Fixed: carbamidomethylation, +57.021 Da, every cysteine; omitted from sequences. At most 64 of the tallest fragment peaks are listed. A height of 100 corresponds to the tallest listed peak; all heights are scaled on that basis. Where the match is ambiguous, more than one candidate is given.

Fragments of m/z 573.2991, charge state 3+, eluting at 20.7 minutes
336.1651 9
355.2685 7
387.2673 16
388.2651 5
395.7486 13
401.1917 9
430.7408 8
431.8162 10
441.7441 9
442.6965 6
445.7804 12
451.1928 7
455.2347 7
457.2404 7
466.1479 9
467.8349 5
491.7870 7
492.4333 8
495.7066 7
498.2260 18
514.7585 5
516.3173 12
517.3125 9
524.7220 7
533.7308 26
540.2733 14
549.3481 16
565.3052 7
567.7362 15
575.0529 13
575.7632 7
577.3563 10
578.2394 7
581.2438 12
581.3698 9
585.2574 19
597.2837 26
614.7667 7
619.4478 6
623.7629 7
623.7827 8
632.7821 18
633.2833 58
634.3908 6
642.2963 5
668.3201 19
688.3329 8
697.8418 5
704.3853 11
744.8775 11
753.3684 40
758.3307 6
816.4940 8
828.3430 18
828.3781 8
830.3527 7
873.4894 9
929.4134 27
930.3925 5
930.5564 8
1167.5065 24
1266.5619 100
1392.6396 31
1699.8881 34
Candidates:
1. VLLKPTHTCAVYCR 99%
Calculated monoisotopic mass: 1716.8804 Da; Explained intensity: 30%; Backbone bonds with an ion: 9 of 13; Source protein: Lysine 2,3-aminomutase (CCNA_00753, A0A0H3C4I7); Residues: 96-109; Taxon: Caulobacter vibrioides
Annotation:
| m/z | ion |
|---|---|
| 336.17 | int(PTH) |
| 355.27 | int(LLK) |
| 445.78 | b8++ |
| 524.72 | y8-H2O++ |
| 533.73 | y8++ |
| 597.28 | y4 |
| 623.78 | y10-H2O++ |
| 632.78 | y10++ |
| 668.32 | y5 |
| 753.37 | y12++ |
| 828.34 | y6 |
| 929.41 | y7 |
| 1167.51 | y9 |
| 1392.64 | y11 |

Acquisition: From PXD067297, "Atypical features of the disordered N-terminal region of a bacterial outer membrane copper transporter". Organism: Caulobacter vibrioides NA1000. Sample conditions: strain: NA1000; medium: PYE. The protease used was trypsin. Acquisition was done on timsTOF Pro.